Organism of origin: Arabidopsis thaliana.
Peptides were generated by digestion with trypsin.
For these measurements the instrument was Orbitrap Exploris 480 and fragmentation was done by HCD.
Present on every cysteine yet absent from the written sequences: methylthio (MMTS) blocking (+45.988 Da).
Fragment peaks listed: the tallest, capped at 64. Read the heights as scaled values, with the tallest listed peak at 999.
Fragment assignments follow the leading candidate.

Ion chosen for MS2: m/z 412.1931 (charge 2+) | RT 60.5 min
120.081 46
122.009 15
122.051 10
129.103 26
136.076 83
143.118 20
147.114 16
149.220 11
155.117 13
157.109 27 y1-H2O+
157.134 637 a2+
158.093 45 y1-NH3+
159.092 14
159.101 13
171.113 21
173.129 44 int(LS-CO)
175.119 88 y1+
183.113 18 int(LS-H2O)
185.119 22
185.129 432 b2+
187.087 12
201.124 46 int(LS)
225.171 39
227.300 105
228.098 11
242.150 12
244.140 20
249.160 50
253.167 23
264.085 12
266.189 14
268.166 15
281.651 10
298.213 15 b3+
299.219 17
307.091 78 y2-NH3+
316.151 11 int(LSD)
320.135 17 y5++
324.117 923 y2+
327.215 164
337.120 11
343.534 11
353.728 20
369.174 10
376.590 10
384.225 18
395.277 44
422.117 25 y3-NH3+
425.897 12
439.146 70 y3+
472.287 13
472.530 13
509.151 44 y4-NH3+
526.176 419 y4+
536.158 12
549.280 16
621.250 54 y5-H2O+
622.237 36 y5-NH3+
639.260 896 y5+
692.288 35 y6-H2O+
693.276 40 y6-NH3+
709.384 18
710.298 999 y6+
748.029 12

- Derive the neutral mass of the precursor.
  822.372 Da, calculated as (m/z − 1.00728) × 2.

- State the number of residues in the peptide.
  7 amino acid residues.

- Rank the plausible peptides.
  IALSDCR
Match probability: 0.99

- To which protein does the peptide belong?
  Pectinesterase inhibitor 6 (PMEI6, O22244), residues 113 to 119; the same sequence is also encoded elsewhere (other genes: 8).

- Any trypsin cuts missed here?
  Missed cleavages: none.

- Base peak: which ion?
  Identity of m/z 710.298: y6+ - the last 6 residues (ALSDCR), charge 1+.

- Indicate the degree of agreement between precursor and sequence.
  The deviation from the calculated m/z of 412.1937 is -1.4 ppm.